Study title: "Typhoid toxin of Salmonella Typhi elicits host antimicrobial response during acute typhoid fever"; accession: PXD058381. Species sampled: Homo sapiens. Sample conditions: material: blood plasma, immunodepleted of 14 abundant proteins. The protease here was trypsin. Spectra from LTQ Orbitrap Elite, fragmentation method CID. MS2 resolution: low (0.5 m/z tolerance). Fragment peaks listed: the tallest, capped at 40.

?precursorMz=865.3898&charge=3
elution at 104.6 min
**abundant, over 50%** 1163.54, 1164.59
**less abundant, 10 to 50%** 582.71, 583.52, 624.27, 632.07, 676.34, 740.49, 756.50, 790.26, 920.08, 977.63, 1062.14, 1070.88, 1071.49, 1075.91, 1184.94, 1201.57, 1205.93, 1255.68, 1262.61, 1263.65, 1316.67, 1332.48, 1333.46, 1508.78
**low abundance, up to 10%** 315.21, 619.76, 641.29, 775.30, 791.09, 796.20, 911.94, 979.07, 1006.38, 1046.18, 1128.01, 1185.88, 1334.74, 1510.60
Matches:
1) LLNNWDVC(+57.02)ADMVGT(-18.01)FTDTEDPAK, 0.45
2) LLNNWDVC(+57.02)ADMVGTFT(-18.01)DTEDPAK, 0.20
3) LLNNWDVC(+57.02)ADMVGTFTDTED(-18.01)PAK, 0.05
4) LLNNWDVC(+57.02)ADMVGTFTD(-18.01)TEDPAK, 0.05
5) something unlisted, 0.25
The fragments leave the site open.
Peaks accounted for (first sequence):
- 315.21: y3 +PAK
- 775.30: y7
- 1163.54: y11
- 582.71: y11++
- 1262.61: y12 +V
- 632.07: y12++
- 1508.78: y14 +DM
- 790.26: y15++ +A
- 920.08: y17++ +VC(+57.02)
- 977.63: y18++ +D
- 1070.88: y19++ +W
- 1184.94: y21++ +NN
- 641.29: b5
- 756.50: b6 +D
- 1201.57: b10
- 1332.48: b11 +M
- 1006.38: y9-NH3
- 624.27: b5-NH3
- 1164.59: y11 M+1
- 1263.65: y12 M+1